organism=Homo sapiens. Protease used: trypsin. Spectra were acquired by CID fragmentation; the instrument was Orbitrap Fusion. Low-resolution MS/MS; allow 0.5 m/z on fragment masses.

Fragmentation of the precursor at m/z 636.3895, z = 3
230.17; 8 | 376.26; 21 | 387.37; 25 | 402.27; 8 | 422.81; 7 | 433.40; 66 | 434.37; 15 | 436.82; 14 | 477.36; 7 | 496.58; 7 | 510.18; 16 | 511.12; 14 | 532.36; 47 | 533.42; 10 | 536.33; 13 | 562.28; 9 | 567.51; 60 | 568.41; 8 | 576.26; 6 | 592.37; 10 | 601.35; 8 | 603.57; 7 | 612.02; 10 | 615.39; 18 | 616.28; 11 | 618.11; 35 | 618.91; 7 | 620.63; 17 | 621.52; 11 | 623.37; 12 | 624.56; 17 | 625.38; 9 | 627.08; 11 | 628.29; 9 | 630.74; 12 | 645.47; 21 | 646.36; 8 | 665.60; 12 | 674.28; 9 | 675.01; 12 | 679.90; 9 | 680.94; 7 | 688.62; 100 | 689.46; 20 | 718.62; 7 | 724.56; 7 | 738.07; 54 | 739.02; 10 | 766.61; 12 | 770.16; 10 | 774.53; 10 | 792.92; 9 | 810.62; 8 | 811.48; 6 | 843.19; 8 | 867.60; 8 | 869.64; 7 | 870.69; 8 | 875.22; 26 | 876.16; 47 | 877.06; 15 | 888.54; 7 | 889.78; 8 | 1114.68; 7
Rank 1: [TMT6plex]-K[TMT6plex]GEVFNELVGK[TMT6plex], secure, 99%
Mods: a TMT 6/10/11-plex tag on the N-terminus, a TMT 6/10/11-plex tag on K1 and a TMT 6/10/11-plex tag on K11; Formula: C79[13C]12H150N17[15N]3O23; Calculated monoisotopic mass: 1906.1496 Da; Bond coverage: 8 of 10; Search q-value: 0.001; From protein: Integrin beta-1 (ITGB1, P05556); Organism: Homo sapiens; Observed mass: 1906.147 Da; Residues the ladder does not order: K1-E3
Explained peaks: 376.26 is y1 | 387.37 is b3 2+ | 433.40 is y2 | 434.37 is y2 M+1 | 436.82 is b4 2+ | 532.36 is y3 | 533.42 is y3 M+1 | 567.51 is b6 2+ | 630.74 is prec-H2O 3+ | 645.47 is y4 | 646.36 is y4 M+1 | 688.62 is b8 2+ | 738.07 is b9 2+ | 766.61 is b10 2+ | 774.53 is y5 | 888.54 is y6